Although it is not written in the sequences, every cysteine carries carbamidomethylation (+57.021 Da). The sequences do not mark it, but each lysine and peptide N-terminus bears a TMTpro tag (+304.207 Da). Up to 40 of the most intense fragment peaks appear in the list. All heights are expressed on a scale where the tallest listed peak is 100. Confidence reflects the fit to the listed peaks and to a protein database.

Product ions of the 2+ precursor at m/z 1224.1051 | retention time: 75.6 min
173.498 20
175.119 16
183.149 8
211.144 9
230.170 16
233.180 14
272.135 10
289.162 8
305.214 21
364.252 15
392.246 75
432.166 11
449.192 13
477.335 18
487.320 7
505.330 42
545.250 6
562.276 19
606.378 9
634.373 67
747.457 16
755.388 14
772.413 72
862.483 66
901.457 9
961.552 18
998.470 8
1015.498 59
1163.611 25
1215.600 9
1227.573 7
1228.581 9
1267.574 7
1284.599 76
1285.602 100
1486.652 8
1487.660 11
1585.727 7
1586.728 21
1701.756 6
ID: SIELDVSDGPDNEPILCNR (99%)
Modifications: only the fixed ones
Precursor mass error: -0.6 ppm
Explained intensity: 92%
Backbone bonds with an ion: 15 of 18
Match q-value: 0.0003
Protein: Inactive phospholipase C-like protein 1 (Plcl1, Q62688)
Protein's organism: Rattus norvegicus
Order not shown by the fragments: S7-D8, P10-D11, P14-I15
Fragment assignments: 1285.602 y11 isotope, 1284.599 y11, 392.246 b1, 772.413 y6, 634.373 b3, 862.483 b5, 1015.498 y8, 505.330 b2, 1163.611 b8, 305.214 intact tag, 562.276 y4, 477.335 a2, 961.552 b6, 747.457 b4, 175.119 y1, 364.252 a1, 755.388 y6-NH3, 449.192 y3, 1487.660 y13 isotope, 432.166 y3-NH3, 272.135 y2-NH3, 211.144 internal PI, 901.457 y7, 1215.600 p-NH3^2, 1228.581 y10 isotope, 606.378 a3, 289.162 y2, 183.149 internal PI-CO, 1486.652 y13, 998.470 y8-NH3, 487.320 b2-H2O, 1585.727 y14, 1227.573 y10, 1267.574 y11-NH3, 545.250 y4-NH3

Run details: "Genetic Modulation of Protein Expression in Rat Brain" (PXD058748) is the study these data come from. This one is from Rattus norvegicus. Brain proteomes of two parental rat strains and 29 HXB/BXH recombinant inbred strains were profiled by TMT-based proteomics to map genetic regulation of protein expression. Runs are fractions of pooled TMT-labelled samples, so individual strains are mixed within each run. Proteins were subjected to digestion with trypsin. Which instrument and fragmentation? Orbitrap Fusion and HCD.